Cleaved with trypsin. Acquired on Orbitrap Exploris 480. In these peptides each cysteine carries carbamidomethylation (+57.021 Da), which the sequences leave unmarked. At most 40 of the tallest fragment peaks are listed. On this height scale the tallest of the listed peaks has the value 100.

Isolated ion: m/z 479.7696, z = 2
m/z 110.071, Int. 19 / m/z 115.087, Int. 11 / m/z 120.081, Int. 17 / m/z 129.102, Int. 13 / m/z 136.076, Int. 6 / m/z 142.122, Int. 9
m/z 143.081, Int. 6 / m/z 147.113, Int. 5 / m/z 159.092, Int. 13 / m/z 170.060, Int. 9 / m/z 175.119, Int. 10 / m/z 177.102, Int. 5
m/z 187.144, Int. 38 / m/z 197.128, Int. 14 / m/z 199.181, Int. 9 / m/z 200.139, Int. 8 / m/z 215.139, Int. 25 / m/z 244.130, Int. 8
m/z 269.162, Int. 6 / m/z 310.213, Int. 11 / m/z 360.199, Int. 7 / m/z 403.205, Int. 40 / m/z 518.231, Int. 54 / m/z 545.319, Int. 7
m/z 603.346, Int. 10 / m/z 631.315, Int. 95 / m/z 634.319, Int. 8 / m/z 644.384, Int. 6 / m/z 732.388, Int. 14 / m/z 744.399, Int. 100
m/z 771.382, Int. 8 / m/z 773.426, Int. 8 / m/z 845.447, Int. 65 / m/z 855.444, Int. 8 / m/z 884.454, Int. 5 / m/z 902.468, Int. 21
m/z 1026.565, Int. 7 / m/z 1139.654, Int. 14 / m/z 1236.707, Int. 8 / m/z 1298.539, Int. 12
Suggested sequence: ITIIDNGGR, confident, 99%
Modified residues: none
Formula: C40H71N13O14
Theoretical neutral mass: 957.5243 Da
Precursor error: +0.3 ppm
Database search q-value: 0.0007
Neutral mass: 957.525 Da
Residues the ladder does not order: N6-G8
Marked peaks:
* 175.119 = y1
* 187.144 = a2
* 197.128 = b2-H2O
* 215.139 = b2
* 310.213 = b3-H2O
* 403.205 = y4
* 518.231 = y5
* 631.315 = y6
* 744.399 = y7
* 845.447 = y8